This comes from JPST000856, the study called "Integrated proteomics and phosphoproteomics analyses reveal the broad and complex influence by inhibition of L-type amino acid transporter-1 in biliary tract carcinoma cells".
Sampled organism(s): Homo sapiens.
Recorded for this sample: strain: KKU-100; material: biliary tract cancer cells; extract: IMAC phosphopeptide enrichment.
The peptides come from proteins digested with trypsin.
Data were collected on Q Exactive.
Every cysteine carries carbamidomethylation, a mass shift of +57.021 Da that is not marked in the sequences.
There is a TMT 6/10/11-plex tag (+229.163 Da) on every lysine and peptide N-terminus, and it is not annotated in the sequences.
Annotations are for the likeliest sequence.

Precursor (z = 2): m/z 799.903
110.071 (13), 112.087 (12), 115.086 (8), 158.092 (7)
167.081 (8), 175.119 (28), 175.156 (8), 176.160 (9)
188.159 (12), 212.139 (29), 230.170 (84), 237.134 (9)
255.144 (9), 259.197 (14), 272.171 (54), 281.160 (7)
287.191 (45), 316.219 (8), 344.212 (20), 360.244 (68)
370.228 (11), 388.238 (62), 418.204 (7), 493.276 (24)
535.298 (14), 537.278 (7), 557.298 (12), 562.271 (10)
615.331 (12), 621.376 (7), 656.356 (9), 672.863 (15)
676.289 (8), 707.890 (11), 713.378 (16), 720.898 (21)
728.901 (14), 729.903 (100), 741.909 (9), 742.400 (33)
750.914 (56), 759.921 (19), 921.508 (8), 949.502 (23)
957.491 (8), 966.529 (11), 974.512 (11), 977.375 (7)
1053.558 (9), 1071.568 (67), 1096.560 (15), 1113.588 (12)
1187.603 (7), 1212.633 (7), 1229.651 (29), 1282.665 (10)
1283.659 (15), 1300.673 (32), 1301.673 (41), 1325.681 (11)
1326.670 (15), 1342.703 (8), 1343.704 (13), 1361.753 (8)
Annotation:
230.17  intact tag
360.24  a2
388.24  b2
750.91  precursor-H3PO4 2+
272.17  y2
287.19  b1
1229.65  b12-H3PO4
175.12  y1
949.50  b9-NH3
713.38  b7
535.30  y5-H3PO4
259.20  a1
557.30  y12-H3PO4 2+
1113.59  y12-H3PO4
112.09  immonium R-NH3
615.33  b12-H3PO4 2+
966.53  b9
370.23  b2-H2O
656.36  b6
255.14  y2-NH3
158.09  y1-NH3
Likeliest peptide: GTPGGGGPRPPS(ph)PR - 99%
Modifications: phosphorylation on S12
Intensity explained: 45%
Backbone bonds with an ion: 7 of 13
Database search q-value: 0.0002
Protein: M-phase-specific PLK1-interacting protein (MPLKIP, Q8TAP9)
Position in protein: 29-42
Taxon: Homo sapiens
Measured neutral mass: 1597.791 Da
Residues the ladder does not order: P3-G6, P8-R9, P10-S12